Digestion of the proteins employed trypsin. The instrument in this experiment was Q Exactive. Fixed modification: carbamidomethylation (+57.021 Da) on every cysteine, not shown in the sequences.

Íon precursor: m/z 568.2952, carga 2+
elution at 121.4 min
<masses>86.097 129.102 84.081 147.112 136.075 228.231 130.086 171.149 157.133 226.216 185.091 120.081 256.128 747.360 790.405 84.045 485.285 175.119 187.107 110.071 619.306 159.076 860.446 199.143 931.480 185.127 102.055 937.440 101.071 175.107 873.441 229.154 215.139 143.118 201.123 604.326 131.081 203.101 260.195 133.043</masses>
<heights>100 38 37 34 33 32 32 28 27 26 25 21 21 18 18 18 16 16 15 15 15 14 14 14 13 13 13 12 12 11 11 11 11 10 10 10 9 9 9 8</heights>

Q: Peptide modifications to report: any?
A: Yep: oxidation on M3.

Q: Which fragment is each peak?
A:
y1 +K: 147.112
y5: 604.326
y6 +W: 790.405
y7 +M[+15.9949]: 937.440
b2 +VV: 199.143
y1-H2O: 129.102
y1-NH3: 130.086
y2-NH3: 229.154
y7-CH4SO: 873.441
a2: 171.149
immonium E-H2O: 84.045
immonium K-NH3: 84.081
immonium Q: 101.071
immonium E: 102.055

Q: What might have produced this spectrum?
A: VVM[+15.9949]WEQTVK (prob. 99%)

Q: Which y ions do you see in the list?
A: y1, y5, y6 and y7.